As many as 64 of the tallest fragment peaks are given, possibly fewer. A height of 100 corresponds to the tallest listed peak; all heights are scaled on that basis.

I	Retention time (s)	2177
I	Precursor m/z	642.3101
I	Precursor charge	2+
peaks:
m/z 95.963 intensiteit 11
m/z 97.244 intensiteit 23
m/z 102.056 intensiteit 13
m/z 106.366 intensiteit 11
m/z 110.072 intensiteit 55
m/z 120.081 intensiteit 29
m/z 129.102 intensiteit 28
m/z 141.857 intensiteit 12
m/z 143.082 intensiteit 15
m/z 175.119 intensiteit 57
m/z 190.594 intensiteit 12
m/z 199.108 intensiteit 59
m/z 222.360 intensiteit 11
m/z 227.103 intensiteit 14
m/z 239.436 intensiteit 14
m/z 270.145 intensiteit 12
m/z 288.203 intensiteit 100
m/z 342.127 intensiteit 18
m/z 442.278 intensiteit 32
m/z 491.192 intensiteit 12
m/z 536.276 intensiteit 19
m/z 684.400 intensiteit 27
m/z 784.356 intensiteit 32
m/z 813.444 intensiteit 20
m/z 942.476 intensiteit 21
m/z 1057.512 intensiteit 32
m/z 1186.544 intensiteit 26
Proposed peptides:
* PEDEELELGPR (confidence 99%)
PTMs: none
Theoretical neutral mass: 1282.6041 Da
Backbone bonds with an ion: 7 of 10
Source protein: Vitamin K-dependent protein C (Proc, P31394)
Location: 202-212
Ion assignments: 175.119 y1 +R; 442.278 y4 +LGP; 684.400 y6 +LE; 813.444 y7 +E; 942.476 y8 +E; 1057.512 y9 +D; 1186.544 y10 +E; 227.103 b2 +PE; 342.127 b3 +D; 199.108 a2; 102.056 imm E

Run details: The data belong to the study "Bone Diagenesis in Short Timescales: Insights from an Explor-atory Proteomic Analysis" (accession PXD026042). Species of origin: Rattus rattus. Experimental condition: material: limb bone; extract: acid-insoluble guanidine hydrochloride extract. The proteins underwent trypsin digestion. Run on Q Exactive HF.